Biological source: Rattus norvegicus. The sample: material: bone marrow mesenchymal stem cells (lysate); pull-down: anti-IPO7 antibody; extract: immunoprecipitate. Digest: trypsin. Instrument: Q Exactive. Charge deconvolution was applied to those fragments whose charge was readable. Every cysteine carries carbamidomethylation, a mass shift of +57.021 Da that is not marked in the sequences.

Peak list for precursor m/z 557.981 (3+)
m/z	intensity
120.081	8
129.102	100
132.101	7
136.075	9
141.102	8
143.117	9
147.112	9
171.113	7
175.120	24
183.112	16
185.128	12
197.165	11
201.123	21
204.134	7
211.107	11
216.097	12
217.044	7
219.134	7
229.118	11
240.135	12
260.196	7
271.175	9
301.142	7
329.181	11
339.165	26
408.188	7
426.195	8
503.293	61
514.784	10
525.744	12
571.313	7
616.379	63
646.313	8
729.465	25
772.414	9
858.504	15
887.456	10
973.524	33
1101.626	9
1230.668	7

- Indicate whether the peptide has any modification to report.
  No, none.

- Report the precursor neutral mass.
  1670.921 Da, which is the difference m/z − 1.00728 multiplied by 3.

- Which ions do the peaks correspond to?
  175.12 is y1 | 503.29 is y4 | 616.38 is y5 | 729.47 is y6 | 858.50 is y7 | 973.52 is y8 | 1101.63 is y9 | 1230.67 is y10 | 772.41 is y13^2+ | 571.31 is b5 | 271.18 is y2-NH3 | 183.11 is internal LS-H2O | 185.13 is internal LA | 201.12 is internal LS | 216.10 is internal SQ | 329.18 is internal LSQ

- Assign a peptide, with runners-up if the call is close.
  KLAEEKDELLSQIR
Probability: 0.99
Competing matches: none found